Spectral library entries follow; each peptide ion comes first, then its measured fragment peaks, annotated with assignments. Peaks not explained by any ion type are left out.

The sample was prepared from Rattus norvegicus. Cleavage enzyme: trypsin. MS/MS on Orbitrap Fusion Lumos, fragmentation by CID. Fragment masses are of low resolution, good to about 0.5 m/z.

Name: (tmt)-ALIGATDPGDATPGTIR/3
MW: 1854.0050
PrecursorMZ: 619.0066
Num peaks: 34
272.22 54 y(5)^2
328.24 118 b(5)^2
414.27 41 b(2)
483.86 530 y(10)-H2O^2
492.77 999 y(10)^2
513.33 51 b(9)^2
527.35 128 b(3)
528.37 45 b(3) M+1
543.27 739 y(5)
544.29 120 y(5) M+1
550.35 145 y(11)^2
561.88 119 b(10)-H2O^2
570.83 181 b(10)^2
584.35 75 b(4)
600.97 96 y(12)^2
606.36 483 b(11)^2
612.97 143 precursor-H2O^3
644.34 290 y(6)
645.30 63 y(6) M+1
647.90 109 b(12)-H2O^2
655.39 174 b(5)
656.77 650 b(12)^2
697.36 52 y(7)-H2O
715.40 166 y(7)
756.44 166 b(6)
757.38 45 b(6) M+1
830.39 76 y(8)
831.89 89 b(16)-H2O^2
871.49 990 b(7)
872.49 195 b(7) M+1
887.38 47 y(9)
966.51 116 y(10)-H2O
984.48 231 y(10)
985.44 70 y(10) M+1
Confidence: near certain, 99%

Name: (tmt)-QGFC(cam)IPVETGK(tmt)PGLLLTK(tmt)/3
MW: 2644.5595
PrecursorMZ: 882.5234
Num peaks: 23
376.31 85 y(1)
477.26 129 y(2)
562.28 82 b(3)
590.31 101 y(3)
664.41 72 y(8)^2
703.44 85 y(4)
722.36 147 b(4)
743.56 250 y(10)^2
808.08 125 y(11)^2
835.35 326 b(5)
836.50 77 b(5) M+1
838.54 999 b(11)^2
873.56 115 y(6)
905.98 502 y(13)^2
962.64 139 y(14)^2
970.65 823 y(7)
1028.66 157 b(15)^2
1031.56 69 b(7)
1042.57 145 y(15)^2
1085.27 213 b(16)^2
1116.44 71 y(16)^2
1144.73 307 y(17)^2
1160.63 171 b(8)
Confidence: near certain, 99%

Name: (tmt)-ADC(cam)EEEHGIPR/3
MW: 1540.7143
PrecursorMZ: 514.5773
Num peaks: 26
175.09 67 y(1)
255.08 54 y(2)-NH3
272.14 322 y(2)
290.29 528 y(5)^2
345.80 234 y(6)-H2O^2
354.84 125 y(6)^2
385.18 100 y(3)
410.32 170 y(7)-H2O^2
416.19 388 b(2)
419.28 174 y(7)^2
442.23 999 y(4)
443.23 166 y(4) M+1
508.61 706 precursor-H2O^3
550.79 502 b(7)^2
563.79 296 y(9)^2
576.20 126 b(3)
579.40 950 b(8)^2 or y(5)
635.90 249 b(9)^2
705.26 349 b(4)
706.29 77 b(4) M+1
708.35 123 y(6)
834.29 419 b(5)
835.29 91 b(5) M+1
837.38 51 y(7)
963.35 420 b(6)
964.31 127 b(6) M+1
Confidence: near certain, 99%

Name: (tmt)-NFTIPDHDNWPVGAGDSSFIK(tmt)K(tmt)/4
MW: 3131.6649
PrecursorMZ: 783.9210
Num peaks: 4
584.50 130 y(6)^2
642.51 178 b(9)^2
832.79 999 y(12)^2
926.02 108 b(15)^2 or y(13)^2
Confidence: near certain, 99%

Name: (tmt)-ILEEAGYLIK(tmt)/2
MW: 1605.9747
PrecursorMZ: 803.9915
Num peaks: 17
343.20 372 b(1)
376.25 851 y(1)
489.42 464 y(2)
585.28 508 b(3)
714.35 576 b(4)
765.43 383 y(4)
785.38 557 b(5)
795.04 753 precursor-H2O^2
822.35 999 y(5)
842.59 644 b(6)
893.61 504 y(6)
1005.55 867 b(7)
1022.62 679 y(7)
1118.62 947 b(8)
1151.73 489 y(8)
1231.71 537 b(9)
1264.76 883 y(9)
Confidence: near certain, 99%

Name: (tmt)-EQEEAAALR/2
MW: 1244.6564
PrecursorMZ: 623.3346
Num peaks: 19
271.16 92 y(2)-NH3
331.27 111 a(1)
342.26 71 y(3)-NH3
359.22 248 b(1) or y(3)
444.22 138 y(8)^2
459.33 116 a(2)
487.26 129 b(2)
501.28 557 y(5)
588.36 186 a(3)
614.42 999 precursor-H2O^2
616.30 263 b(3)
630.37 158 y(6)
717.43 90 a(4)
745.35 565 b(4)
759.33 134 y(7)
816.43 318 b(5)
887.43 694 y(8)
958.43 712 b(7)
1071.59 398 b(8)
Confidence: near certain, 99%